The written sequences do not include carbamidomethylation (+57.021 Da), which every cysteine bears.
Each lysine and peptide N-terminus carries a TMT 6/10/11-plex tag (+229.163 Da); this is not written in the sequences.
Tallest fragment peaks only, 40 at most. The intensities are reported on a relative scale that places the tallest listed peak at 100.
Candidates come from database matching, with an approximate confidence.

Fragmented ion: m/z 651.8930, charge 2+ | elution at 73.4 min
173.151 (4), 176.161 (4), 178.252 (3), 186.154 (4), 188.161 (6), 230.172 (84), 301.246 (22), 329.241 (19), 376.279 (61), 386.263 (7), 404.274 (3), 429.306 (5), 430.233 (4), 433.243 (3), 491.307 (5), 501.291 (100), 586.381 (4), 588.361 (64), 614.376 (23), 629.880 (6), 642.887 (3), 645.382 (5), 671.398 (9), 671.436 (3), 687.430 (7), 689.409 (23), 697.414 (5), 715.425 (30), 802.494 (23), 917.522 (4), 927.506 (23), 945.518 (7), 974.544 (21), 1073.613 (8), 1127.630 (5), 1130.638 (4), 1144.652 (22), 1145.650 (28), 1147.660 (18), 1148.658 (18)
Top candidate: VGDITPDK (0.99)
Calculated monoisotopic mass: 1301.7597 Da; Error: +9.0 ppm; Intensity explained: 77%; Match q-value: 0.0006; Measured neutral mass: 1301.771 Da; Order not fixed by the main ion series: none
Annotated peaks:
173.151 4 ?
176.161 4 ?
178.252 3 ?
186.154 4 ?
188.161 6 ?
230.172 84 tag ion
301.246 22 a1
329.241 19 b1
376.279 61 y1
386.263 7 b2
404.274 3 ?
429.306 5 ?
430.233 4 ?
433.243 3 ?
491.307 5 y2
501.291 100 b3
586.381 4 a4
588.361 64 y3
614.376 23 b4
629.880 6 ?
642.887 3 p-H2O++
645.382 5 ?
671.398 9 y4-H2O
671.436 3 ?
687.430 7 a5
689.409 23 y4
697.414 5 b5-H2O
715.425 30 b5
802.494 23 y5
917.522 4 y6
927.506 23 b7
945.518 7 ?
974.544 21 y7
1073.613 8 ?
1127.630 5 ?
1130.638 4 ?
1144.652 22 ?
1145.650 28 ?
1147.660 18 ?
1148.658 18 ?

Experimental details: The sample is from Desulfitobacterium hafniense DCB-2. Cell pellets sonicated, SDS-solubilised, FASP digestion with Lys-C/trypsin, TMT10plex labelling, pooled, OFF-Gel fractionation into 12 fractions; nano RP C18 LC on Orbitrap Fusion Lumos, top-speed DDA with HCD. The sample: strain: DCB-2; material: cells; extract: OFF-Gel peptide fraction; fraction: 01. The digest was prepared with trypsin. These are HCD spectra acquired on Orbitrap Fusion Lumos.